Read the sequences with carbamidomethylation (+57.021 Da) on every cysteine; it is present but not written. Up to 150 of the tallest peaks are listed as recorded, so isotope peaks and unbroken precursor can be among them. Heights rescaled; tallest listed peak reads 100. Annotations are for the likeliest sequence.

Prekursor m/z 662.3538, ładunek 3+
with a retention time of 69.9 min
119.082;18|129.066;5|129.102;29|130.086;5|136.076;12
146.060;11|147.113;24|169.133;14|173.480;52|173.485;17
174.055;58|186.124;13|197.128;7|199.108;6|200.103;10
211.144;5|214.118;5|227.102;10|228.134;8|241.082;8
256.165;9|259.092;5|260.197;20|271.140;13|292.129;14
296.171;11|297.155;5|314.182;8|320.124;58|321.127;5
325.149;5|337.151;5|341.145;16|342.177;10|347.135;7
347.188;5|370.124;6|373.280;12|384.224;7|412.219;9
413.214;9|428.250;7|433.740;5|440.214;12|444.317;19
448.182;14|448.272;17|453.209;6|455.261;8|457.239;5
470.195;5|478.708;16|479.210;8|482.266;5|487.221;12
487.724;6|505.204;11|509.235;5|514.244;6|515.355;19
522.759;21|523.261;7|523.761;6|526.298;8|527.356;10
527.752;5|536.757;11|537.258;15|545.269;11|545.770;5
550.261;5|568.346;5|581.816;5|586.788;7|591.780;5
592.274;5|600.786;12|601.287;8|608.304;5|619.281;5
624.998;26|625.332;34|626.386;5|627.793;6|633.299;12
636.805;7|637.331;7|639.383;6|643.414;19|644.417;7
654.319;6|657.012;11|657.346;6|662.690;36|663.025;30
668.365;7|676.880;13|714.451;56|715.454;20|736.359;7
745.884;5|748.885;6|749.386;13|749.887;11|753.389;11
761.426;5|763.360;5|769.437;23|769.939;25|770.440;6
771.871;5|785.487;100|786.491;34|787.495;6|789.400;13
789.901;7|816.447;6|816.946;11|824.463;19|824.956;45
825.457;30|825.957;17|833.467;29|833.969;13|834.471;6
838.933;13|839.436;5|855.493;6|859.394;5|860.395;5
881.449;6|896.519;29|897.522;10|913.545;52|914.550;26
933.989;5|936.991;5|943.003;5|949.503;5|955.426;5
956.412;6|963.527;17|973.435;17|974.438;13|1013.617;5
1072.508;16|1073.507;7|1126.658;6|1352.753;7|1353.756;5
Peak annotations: 147.113 y1, 260.197 y2, 373.280 y3, 444.317 y4, 515.355 y5, 643.414 y6, 714.451 y7, 785.487 y8, 913.545 y9, 1126.658 y11, 1352.753 y13, 676.880 y13++, 769.437 y15++, 833.467 y16++, 320.124 b2, 448.182 b3, 505.204 b4, 633.299 b5, 859.394 b7, 973.435 b8, 487.221 b8++, 1072.508 b9, 536.757 b9++, 600.786 b10++, 129.102 y1-H2O, 130.086 y1-NH3, 626.386 y6-NH3, 896.519 y9-NH3, 668.365 y13-NH3++, 824.463 y16-H2O++, 824.956 y16-NH3++, 933.989 y17-NH3++, 955.426 b8-H2O, 956.412 b8-NH3, 478.708 b8-NH3++, 527.752 b9-H2O++, 591.780 b10-H2O++, 592.274 b10-NH3++, 627.793 b11-NH3++, 292.129 a2, 186.124 int GK, 199.108 int PE-CO, 200.103 int QA, 214.118 int NV, 227.102 int PE, 228.134 int VQ, 256.165 int AAL, 271.140 int QAA, 314.182 int QGK, 341.145 int PEN, 342.177 int NVQ, 347.135 int W(diox)Q, 384.224 int QAAL, 412.219 int GKPE, 413.214 int NVQA, 440.214 int PENV, 321.127 b2 13C, 479.210 b8-NH3++ 13C, 487.724 b8++ 13C, 601.287 b10++ 13C, 644.417 y6 13C, 715.454 y7 13C, 769.939 y15++ 13C, 770.440 y15++ 13C2, 786.491 y8 13C, 787.495 y8 13C2, 825.457 y16-NH3++ 13C, 825.957 y16-NH3++ 13C2, 833.969 y16++ 13C, 834.471 y16++ 13C2, 897.522 y9-NH3 13C, 914.550 y9 13C, 974.438 b8 13C, 1073.507 b9 13C, 1353.756 y13 13C
Proposed peptide: TW(diox)QGKPENVQAAQAALLK
Confidence: strong
Other possibilities: none in contention
Mods: dioxidation on W2 | Theoretical neutral mass: 1984.0378 Da | Mass error: +0.9 ppm | Backbone bonds with an ion: 15 of 17 | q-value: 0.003 | Source protein: Fructose-bisphosphate aldolase 1, chloroplastic (ALDCHL, Q42690) | Protein positions: 327-344 | Neutral mass: 1984.040 Da

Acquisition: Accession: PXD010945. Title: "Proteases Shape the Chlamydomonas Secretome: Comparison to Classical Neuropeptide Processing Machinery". The sample under study is from Chlamydomonas reinhardtii. Experimental condition: material: soluble secretome of mating gametes; extract: SDS-PAGE gel slice, tryptic digest. For digestion, trypsin was used. MS instrument: Orbitrap Fusion | fragmentation: HCD.